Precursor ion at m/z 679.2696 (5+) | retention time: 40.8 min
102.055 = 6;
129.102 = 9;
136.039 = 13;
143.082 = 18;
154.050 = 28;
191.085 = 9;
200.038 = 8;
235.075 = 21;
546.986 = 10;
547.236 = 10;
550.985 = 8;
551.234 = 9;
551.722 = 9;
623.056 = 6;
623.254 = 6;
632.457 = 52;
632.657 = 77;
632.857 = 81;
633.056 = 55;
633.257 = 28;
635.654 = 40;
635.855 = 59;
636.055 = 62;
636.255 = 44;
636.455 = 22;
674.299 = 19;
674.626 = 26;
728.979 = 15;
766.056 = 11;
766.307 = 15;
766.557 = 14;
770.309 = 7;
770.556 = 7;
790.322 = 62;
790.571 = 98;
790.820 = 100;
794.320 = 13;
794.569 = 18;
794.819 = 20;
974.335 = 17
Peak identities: y8^2+ at 551.722, y17^3+ at 728.979, y25^5+ at 632.457, b2 at 235.075, imm E at 102.055, y25^5+ iso1 at 632.657, y25^5+ iso2 at 632.857, y25^5+ iso3 at 633.056
ID: SM(+15.99)PPQC(+57.02)SC(+57.02)EDIRLNSC(+57.02)HSDC(+57.02)KSC(+57.02)MC(+57.02)TR
Confidence in the match: 55%
Measured neutral mass: 3391.312 Da

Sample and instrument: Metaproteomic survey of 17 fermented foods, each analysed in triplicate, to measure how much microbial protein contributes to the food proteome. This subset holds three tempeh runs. Sample details: material: tempeh; extract: SDS lysate, S-Trap tryptic peptides. Digestion enzyme: trypsin. The spectra come from Orbitrap Exploris 480, and fragmentation was by HCD.